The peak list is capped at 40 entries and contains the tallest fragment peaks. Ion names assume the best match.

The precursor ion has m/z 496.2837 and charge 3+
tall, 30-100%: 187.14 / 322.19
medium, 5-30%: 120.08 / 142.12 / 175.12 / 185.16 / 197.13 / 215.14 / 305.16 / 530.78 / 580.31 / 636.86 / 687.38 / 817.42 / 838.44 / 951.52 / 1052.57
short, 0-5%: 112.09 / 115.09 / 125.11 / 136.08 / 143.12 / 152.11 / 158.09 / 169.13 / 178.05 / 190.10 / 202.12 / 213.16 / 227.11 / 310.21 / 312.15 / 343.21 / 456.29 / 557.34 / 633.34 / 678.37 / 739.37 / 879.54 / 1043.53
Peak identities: y1 +R at 175.12 | y2 +F at 322.19 | y5 +PVD at 633.34 | y7 +PS at 817.42 | y9++ +SR at 530.78 | y10++ +V at 580.31 | y11++ +I at 636.86 | y12++ +T at 687.38 | b2 +IT at 215.14 | y1-NH3 at 158.09 | y2-NH3 at 305.16 | y9-NH3 at 1043.53 | y12-H2O++ at 678.37 | b2-H2O at 197.13 | b3-H2O at 310.21 | a2 at 187.14 | IV-CO internal at 185.16 | IV internal at 213.16 | PVD internal at 312.15 | VSR internal at 343.21 | IVSR internal at 456.29 | Imm-R-NH3 at 112.09 | Imm-F at 120.08
Peptide call: ITIVSRPSPVDFR
How sure: confident
Modified residues: none | Elemental formula: C67H111N19O19 | Precursor error: -0.7 ppm | Bonds covered: 8 of 12 | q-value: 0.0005 | Order not fixed by the main ion series: S5-R6, P7-S8, P9-D11

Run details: This sample is of Macrostomum lignano origin. Recorded for this sample: strain: DV1; material: adhesive footprints. Proteins were digested with trypsin. Fragment spectra were generated by HCD and measured on Q Exactive.